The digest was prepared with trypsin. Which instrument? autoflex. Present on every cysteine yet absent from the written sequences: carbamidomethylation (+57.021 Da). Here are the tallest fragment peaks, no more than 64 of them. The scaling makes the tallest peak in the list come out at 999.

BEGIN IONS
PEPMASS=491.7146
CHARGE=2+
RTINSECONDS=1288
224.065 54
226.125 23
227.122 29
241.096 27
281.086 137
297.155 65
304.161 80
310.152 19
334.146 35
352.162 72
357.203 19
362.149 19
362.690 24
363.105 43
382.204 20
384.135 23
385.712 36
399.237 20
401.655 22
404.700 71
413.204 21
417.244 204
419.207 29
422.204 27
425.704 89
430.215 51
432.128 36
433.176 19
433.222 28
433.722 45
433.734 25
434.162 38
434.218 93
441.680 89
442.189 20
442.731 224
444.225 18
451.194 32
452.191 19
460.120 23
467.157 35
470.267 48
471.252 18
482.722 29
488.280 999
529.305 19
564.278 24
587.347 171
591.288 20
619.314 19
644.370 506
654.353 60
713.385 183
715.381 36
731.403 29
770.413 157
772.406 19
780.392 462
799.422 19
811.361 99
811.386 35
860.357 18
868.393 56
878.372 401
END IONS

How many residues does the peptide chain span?
Length: 9 residues.

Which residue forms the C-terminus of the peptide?
R = arginine.

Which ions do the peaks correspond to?
mz,ion
304.161,y2
417.244,y3
488.280,y4
587.347,y5
644.370,y6
811.361,y7
868.393,y8
399.237,y3-H2O
470.267,y4-H2O
471.252,y4-NH3
713.385,y7-H3PO4
357.203,y7-H3PO4^2
770.413,y8-H3PO4
385.712,y8-H3PO4^2
241.096,b3-H3PO4
442.731,p-H3PO4^2
482.722,p-H2O^2

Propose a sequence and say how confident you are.
NGS[+79.9663]GVALER
Confidence: 99%

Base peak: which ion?
The peak at m/z 488.280 is y4: the last 4 residues (ALER), charge 1+.

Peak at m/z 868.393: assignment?
Ion: y8. m/z: 868.393. Corresponds to the last 8 residues (GSGVALER), charge 1+.

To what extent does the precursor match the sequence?
Error in ppm: -13.7 (calculated m/z 491.7213).

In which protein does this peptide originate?
Endonuclease/exonuclease/phosphatase family domain-containing protein 1 (EEPD1, Q7L9B9), residues 552 to 560.